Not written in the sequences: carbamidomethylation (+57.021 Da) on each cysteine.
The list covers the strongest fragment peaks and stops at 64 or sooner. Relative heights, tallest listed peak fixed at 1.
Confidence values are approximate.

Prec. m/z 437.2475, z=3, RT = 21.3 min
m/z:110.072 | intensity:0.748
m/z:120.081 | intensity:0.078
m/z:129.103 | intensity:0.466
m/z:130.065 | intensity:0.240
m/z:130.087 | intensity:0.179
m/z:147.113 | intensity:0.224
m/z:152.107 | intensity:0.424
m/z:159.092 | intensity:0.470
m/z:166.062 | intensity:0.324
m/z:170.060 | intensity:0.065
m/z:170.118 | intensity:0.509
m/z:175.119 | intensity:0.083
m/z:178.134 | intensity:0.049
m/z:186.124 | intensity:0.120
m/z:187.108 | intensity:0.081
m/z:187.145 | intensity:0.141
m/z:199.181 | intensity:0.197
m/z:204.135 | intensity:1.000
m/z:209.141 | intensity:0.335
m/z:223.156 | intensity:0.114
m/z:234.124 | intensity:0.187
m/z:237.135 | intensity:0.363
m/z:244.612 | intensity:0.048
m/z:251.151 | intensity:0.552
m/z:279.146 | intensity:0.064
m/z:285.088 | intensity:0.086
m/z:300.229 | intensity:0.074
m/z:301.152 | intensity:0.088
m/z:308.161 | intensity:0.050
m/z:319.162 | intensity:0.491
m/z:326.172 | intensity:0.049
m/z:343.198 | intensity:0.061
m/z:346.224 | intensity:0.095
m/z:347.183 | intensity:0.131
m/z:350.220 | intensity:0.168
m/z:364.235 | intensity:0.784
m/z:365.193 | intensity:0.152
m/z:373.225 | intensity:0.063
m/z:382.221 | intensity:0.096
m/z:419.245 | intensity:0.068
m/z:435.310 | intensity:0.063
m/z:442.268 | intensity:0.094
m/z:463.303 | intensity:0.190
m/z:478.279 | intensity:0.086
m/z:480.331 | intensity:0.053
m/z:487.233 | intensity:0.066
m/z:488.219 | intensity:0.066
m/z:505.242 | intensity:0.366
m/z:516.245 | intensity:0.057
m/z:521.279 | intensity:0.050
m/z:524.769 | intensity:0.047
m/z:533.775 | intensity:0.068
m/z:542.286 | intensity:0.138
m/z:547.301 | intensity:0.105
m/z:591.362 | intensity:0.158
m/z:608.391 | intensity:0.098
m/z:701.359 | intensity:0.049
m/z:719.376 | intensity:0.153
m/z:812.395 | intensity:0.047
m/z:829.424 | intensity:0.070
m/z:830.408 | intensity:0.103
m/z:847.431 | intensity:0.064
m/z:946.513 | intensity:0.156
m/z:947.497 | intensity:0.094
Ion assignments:
110.072 imm H
129.103 y1-H2O
130.087 y1-NH3
147.113 y1
159.092 imm W
186.124 y2-H2O
187.108 y2-NH3
199.181 a2
204.135 y2
209.141 int HV-CO
223.156 int IH-CO
237.135 int HV
244.612 y4-NH3++
251.151 int IH
301.152 y3-H2O
319.162 y3
343.198 int QK(+86.04)
346.224 b3-H2O
350.220 int IHV
364.235 b3
365.193 int HVQ
435.310 a4
442.268 int VQK(+86.04)
463.303 b4
478.279 int IHVQ
487.233 y4-H2O
488.219 y4-NH3
505.242 y4
516.245 int K(+86.04)WD
533.775 y8-NH3++
542.286 y8++
591.362 b5
701.359 y5-H2O
719.376 y5
829.424 y6-H2O
830.408 y6-NH3
847.431 y6
Peptide candidates:
  LIHVQK(+86.04)WDGK [highly likely, 90%]
PTMs: hydroxyisobutyrylation on K6
Elemental formula: C61H96N16O16
Calculated monoisotopic mass: 1308.7190 Da
Precursor error: +1.3 ppm
Matched intensity: 71%
Bonds covered: 8 of 9
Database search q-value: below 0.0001
Protein: Fatty acid-binding protein, brain (Fabp7, P51880)
Residues: 92-101
Order not fixed by the main ion series: none

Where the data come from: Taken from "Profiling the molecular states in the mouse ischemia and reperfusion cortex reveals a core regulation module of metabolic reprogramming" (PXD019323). Source species: Mus musculus. The study examines how lactate accumulating during the ischemia stage of ischemic stroke affects brain injury through protein lysine lactylation. Label-free proteome and lactylproteome profiling compared mouse ischemic cortex from sham mice, mice after 6 h ischemia, and mice after 1.5 h ischemia plus 24 h reperfusion, with three replicates per group. Proteolysis: trypsin. Tandem mass spectra were obtained on Q Exactive Plus by means of HCD fragmentation.